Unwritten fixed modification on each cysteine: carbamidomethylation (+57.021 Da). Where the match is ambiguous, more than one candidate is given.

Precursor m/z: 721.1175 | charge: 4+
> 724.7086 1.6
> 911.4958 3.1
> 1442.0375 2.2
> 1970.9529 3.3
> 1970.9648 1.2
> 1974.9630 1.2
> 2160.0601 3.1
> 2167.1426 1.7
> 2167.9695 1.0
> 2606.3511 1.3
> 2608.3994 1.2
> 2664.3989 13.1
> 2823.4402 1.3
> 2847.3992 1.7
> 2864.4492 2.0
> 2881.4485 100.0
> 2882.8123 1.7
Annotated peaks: none made
Proposed sequence: unassigned
Neutral mass: 2880.441 Da

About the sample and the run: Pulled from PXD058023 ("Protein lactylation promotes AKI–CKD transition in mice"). The sample is from Mus musculus. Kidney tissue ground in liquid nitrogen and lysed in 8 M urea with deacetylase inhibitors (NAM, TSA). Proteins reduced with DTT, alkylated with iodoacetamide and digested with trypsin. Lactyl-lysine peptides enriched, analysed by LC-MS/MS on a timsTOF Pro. Sample conditions: material: kidney. enzyme=trypsin. The measurements were made on timsTOF Pro. The peak lists were processed by MaxQuant, which moves fragments of known charge to their 1+ m/z.